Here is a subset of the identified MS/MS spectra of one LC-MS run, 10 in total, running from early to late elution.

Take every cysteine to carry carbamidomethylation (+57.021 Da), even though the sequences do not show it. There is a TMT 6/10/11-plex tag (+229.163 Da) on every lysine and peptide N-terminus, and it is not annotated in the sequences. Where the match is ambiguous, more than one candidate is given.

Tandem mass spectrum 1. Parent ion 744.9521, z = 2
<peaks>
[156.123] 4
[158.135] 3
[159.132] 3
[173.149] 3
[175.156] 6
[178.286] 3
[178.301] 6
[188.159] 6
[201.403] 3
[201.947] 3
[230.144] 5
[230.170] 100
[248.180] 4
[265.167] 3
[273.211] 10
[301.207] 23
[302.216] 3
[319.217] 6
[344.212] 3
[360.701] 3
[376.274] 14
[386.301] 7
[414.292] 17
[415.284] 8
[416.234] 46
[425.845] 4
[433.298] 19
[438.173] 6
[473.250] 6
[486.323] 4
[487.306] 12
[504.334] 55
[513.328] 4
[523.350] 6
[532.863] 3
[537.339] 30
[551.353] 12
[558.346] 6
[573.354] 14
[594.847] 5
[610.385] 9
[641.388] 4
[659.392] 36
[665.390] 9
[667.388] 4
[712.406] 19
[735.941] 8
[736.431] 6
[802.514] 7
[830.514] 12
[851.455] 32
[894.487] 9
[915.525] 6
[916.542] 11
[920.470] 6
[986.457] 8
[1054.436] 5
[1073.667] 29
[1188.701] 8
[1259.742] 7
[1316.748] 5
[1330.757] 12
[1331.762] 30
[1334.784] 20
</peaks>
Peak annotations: 230.17 is whole tag; 416.23 is b2; 659.39 is y4; 537.34 is y6++; 1073.67 is y6; 301.21 is b1; 433.30 is y2; 376.27 is y1; 830.51 is b4; 273.21 is a1; 1188.70 is y7; 735.94 is precursor-H2O++; 415.28 is y2-H2O; 802.51 is a4; 736.43 is precursor-NH3++; 473.25 is b3; 594.85 is y7++; 641.39 is y4-H2O
Rank 1: AN(deam)GKPEGK - confident
Calculated mass: 1487.8916 Da
Species: Mus musculus

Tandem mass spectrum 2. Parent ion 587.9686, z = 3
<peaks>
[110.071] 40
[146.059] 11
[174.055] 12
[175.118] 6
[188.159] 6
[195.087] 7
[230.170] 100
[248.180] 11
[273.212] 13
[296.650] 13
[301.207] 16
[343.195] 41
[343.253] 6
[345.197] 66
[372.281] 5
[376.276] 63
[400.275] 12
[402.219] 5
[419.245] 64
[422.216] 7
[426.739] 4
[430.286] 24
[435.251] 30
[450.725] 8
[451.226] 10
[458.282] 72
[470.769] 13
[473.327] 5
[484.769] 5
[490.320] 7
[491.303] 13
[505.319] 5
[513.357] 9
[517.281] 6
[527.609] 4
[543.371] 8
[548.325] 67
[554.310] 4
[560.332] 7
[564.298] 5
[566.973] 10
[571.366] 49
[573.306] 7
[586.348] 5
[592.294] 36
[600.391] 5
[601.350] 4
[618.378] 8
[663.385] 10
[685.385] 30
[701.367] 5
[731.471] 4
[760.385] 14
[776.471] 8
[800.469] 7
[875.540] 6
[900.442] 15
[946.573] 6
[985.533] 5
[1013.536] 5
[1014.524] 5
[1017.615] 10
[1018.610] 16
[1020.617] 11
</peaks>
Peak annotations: 230.17 is whole tag; 548.33 is y3; 345.20 is b1; 419.25 is y6-H2O++; 376.28 is y1; 343.20 is y4++; 110.07 is imm H; 592.29 is b3; 685.39 is y4; 900.44 is b7-CH4SO; 760.39 is b5; 491.30 is y2; 195.09 is int. HG; 564.30 is a3; 402.22 is b2
Rank 1: DGW(kyn)PAM(ox)GIHGDK - fairly confident
Calculated mass: 1760.8922 Da

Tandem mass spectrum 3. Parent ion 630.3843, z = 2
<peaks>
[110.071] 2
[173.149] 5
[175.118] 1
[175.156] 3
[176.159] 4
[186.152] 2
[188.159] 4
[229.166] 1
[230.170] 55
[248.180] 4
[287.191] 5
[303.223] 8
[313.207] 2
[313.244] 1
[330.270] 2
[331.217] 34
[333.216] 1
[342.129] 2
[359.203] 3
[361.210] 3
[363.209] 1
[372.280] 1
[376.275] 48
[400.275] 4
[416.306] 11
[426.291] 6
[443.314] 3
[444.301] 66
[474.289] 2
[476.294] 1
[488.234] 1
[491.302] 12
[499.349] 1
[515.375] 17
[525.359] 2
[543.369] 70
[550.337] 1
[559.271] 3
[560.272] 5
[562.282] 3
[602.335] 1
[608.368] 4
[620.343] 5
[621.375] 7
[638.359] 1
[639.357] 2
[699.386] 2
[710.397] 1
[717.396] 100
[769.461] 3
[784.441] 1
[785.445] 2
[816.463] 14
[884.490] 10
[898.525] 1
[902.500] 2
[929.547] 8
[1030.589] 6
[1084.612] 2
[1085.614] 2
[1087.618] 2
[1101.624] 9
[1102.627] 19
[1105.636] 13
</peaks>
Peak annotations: 717.40 is y4; 543.37 is b3; 444.30 is b2; 230.17 is whole tag; 376.28 is y1; 331.22 is b1; 515.38 is a3; 816.46 is y5; 491.30 is y2; 416.31 is a2; 884.49 is b6; 303.22 is a1; 929.55 is y6; 621.38 is precursor-H2O++; 426.29 is b2-H2O; 620.34 is y3; 359.20 is y4++; 769.46 is b5; 699.39 is y4-H2O; 342.13 is int. PED; 525.36 is b3-H2O; 602.34 is y3-H2O
Rank 1: TLVPEDK - confident
Calculated mass: 1258.7538 Da
Species: Mus musculus

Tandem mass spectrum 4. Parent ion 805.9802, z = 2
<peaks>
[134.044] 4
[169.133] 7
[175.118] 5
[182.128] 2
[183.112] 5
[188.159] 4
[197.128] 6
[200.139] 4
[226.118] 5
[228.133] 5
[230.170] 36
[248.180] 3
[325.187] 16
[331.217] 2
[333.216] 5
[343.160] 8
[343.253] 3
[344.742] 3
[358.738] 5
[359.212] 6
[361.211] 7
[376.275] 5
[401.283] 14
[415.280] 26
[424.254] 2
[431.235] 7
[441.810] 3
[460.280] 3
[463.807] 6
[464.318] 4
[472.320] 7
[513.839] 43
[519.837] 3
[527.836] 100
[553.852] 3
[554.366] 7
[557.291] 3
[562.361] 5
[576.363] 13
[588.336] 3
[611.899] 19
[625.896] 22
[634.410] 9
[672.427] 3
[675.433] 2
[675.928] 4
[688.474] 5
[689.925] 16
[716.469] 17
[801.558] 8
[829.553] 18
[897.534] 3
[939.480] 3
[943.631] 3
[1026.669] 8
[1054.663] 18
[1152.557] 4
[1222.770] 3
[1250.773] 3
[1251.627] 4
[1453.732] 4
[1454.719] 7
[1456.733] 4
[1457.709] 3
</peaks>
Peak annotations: 527.84 is b5++; 230.17 is whole tag; 625.90 is b7++; 1054.66 is b5; 829.55 is b3; 716.47 is b2; 325.19 is int. QPV; 689.93 is b8++; 576.36 is b6++; 801.56 is a3; 1026.67 is a5; 343.16 is y3-H2O; 169.13 is int. PV-CO; 197.13 is int. PV; 359.21 is b1; 226.12 is int. PQ; 688.47 is a2; 228.13 is int. VQ; 200.14 is int. VQ-CO; 134.04 is y1; 557.29 is y5; 1250.77 is b7; 331.22 is a1; 424.25 is int. PVQV
Rank 1: EKLPQPVQVD - confident
Calculated mass: 1609.9445 Da
Species: Mus musculus

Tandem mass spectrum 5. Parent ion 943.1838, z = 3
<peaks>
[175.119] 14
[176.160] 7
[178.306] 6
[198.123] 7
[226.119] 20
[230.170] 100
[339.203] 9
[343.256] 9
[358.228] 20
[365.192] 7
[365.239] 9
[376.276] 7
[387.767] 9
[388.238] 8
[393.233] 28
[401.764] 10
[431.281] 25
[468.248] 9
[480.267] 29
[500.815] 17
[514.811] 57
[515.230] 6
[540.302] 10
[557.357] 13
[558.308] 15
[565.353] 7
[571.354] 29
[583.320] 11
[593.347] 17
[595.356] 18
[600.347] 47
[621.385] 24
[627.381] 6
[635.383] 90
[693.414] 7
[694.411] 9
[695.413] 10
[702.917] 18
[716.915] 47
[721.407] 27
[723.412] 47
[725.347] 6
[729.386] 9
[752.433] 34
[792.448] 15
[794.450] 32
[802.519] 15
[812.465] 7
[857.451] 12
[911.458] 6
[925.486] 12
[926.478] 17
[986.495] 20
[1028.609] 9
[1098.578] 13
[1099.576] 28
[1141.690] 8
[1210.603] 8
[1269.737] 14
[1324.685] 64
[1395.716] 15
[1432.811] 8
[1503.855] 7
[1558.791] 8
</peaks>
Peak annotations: 230.17 is whole tag; 635.38 is b7++; 1324.69 is y11; 514.81 is b5++; 600.35 is y5; 716.92 is b8++; 752.43 is b9++; 571.35 is b6++; 1099.58 is y9; 226.12 is int. PQ; 358.23 is b1; 986.50 is y8; 802.52 is b3; 792.45 is b10-NH3++; 1395.72 is y12; 175.12 is y1; 857.45 is y7; 583.32 is y5-NH3; 401.76 is b3++; 1028.61 is b5; 729.39 is y6; 468.25 is int. PEIQ; 339.20 is int. PQL; 1141.69 is b6; 1558.79 is y13; 1210.60 is y10-NH3; 1432.81 is b8; 198.12 is int. PQ-CO; 1503.86 is b9; 725.35 is int. PQLEQE
Rank 1: QSKPEIQYAPQLEQEPTNLR - confident
Calculated mass: 2826.5282 Da
Species: Mus musculus

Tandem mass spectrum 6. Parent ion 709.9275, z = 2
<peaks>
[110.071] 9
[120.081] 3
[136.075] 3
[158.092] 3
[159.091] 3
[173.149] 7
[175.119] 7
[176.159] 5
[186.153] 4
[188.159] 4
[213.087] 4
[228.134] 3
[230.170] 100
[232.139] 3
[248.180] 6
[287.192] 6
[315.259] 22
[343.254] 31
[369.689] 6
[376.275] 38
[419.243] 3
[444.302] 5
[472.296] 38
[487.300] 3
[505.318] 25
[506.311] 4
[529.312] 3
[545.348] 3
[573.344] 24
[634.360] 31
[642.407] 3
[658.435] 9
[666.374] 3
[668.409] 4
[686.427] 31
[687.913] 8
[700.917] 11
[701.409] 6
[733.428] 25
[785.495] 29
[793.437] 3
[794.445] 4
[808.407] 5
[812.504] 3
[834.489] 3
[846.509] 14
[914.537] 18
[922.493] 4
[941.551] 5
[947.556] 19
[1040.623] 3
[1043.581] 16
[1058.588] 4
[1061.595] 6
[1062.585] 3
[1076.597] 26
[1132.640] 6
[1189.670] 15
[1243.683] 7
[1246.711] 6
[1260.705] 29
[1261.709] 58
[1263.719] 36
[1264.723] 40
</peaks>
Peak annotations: 230.17 is whole tag; 472.30 is b2; 376.28 is y1; 634.36 is y3; 686.43 is b4; 343.25 is b1; 785.50 is b5; 1076.60 is y7; 505.32 is y2; 733.43 is y4; 573.34 is b3; 315.26 is a1; 947.56 is y6; 914.54 is b6; 1043.58 is b7; 846.51 is y5; 700.92 is precursor-H2O++; 658.44 is a4; 701.41 is precursor-NH3++; 444.30 is a2; 1058.59 is y7-H2O; 545.35 is a3
Rank 1: IETLVEEK - confident
Calculated mass: 1417.8434 Da

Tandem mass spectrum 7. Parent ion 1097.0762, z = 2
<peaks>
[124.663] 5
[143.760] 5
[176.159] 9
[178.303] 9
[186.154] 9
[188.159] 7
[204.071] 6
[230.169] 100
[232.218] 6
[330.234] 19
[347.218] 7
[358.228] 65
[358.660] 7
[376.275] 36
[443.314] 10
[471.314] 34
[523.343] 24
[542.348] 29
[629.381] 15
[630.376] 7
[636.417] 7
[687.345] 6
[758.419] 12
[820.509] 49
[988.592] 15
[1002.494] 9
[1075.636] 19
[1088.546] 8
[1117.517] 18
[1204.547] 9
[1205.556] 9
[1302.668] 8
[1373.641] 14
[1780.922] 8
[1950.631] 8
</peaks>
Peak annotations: 230.17 is whole tag; 358.23 is b1; 820.51 is y5; 376.28 is y1; 471.31 is b2; 542.35 is b3; 523.34 is y2; 330.23 is a1; 1075.64 is y8; 1117.52 is b8; 629.38 is b4; 988.59 is y7; 758.42 is b5; 443.31 is a2; 1002.49 is b7; 1205.56 is b9 isotope; 1204.55 is b9
Rank 1: QLASEEDDSPAPSLFK with an M+1 precursor - confident
Calculated mass: 2191.1414 Da
Species: Mus musculus

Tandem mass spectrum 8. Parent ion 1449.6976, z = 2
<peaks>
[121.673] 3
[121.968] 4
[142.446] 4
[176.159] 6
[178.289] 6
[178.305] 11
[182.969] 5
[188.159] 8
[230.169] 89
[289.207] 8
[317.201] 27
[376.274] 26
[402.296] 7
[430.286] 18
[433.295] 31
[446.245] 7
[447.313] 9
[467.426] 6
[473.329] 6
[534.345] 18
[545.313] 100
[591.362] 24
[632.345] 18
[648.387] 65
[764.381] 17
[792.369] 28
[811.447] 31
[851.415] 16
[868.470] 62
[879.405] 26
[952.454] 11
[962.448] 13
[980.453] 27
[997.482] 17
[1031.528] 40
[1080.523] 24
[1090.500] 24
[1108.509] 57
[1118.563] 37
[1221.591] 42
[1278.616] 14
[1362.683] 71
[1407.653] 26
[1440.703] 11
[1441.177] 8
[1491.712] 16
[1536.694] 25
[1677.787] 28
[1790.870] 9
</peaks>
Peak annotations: 545.31 is b3; 230.17 is whole tag; 1362.68 is y11; 648.39 is y5; 868.47 is y7; 1108.51 is b8; 1221.59 is b9; 1031.53 is y8; 1118.56 is y9; 433.30 is y2; 811.45 is y6; 1677.79 is y14; 792.37 is b5; 980.45 is b7; 317.20 is b1; 1407.65 is b11; 879.41 is b6; 376.27 is y1; 1536.69 is b12; 591.36 is y4; 1090.50 is b8-H2O; 534.35 is y3; 430.29 is b2; 632.35 is b4; 764.38 is a5; 1491.71 is y12; 851.42 is a6; 1278.62 is b10; 962.45 is b7-H2O; 952.45 is a7; 1790.87 is y15; 1441.18 is precursor-NH3++; 289.21 is a1
Rank 1: SLDSCSTQLGEEPFSYGYGGTGK - confident
Calculated mass: 2897.3795 Da

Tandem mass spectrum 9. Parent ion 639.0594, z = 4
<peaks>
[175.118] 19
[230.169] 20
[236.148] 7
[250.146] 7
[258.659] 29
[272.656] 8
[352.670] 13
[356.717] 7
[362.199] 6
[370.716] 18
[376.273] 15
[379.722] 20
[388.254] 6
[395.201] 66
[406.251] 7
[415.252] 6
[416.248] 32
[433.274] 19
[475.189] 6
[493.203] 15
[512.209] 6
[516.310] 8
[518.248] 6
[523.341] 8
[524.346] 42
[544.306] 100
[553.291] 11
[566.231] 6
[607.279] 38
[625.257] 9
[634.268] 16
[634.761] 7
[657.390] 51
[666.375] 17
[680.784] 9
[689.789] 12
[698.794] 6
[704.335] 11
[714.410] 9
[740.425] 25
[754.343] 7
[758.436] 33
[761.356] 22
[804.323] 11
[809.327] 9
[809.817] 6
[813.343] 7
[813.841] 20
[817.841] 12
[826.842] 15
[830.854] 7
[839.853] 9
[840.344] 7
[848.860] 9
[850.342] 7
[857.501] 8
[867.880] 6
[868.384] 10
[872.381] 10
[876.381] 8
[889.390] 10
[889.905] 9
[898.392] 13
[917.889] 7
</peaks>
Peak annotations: 544.31 is b2; 395.20 is y3; 657.39 is b3; 607.28 is y5; 758.44 is b4; 416.25 is b1; 740.43 is b4-H2O; 761.36 is y7; 230.17 is whole tag; 175.12 is y1; 634.27 is y11++; 493.20 is y4-NH3; 352.67 is y6++; 898.39 is y16++; 689.79 is y12-NH3++; 704.34 is y6; 872.38 is y8-H2O; 889.39 is y16-H2O++; 848.86 is y15++; 625.26 is y11-H2O++; 839.85 is y15-H2O++; 516.31 is a2; 857.50 is b5; 840.34 is y15-NH3++; 813.34 is y14++; 388.25 is a1
Rank 1: WQLTVATEQPELEGPPDGYR + a calcium ion in place of two protons (+37.947 Da) (site open) - fairly confident
Species: Mus musculus

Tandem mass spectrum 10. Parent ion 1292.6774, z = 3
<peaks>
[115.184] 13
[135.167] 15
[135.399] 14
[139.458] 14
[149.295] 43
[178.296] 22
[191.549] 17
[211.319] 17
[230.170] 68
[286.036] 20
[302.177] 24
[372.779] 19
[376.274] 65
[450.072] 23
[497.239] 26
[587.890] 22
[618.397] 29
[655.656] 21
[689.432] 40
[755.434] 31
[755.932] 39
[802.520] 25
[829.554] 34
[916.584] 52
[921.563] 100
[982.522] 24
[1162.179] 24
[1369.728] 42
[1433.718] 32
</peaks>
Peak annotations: 230.17 is whole tag; 376.27 is y1; 916.58 is b4; 1369.73 is y10-CH4SO; 689.43 is y4; 755.93 is b10++ isotope; 829.55 is b3; 1433.72 is y10; 755.43 is b10++; 618.40 is y3; 802.52 is y5
Rank 1: KLESPPPSTNPFLEDETTPEM(ox)EELALEK with an M+1 precursor - fairly confident
Calculated mass: 3874.0054 Da
Species: Mus musculus

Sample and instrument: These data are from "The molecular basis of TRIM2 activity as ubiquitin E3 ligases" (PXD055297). The study's record names Homo sapiens and Mus musculus. Conditions of this sample: method: TMT isobaric labelling, high pH reversed-phase fractionation, nanoLC-MS/MS DDA; fraction: fraction 11. Protein cleavage by trypsin. Peptides were fragmented with HCD.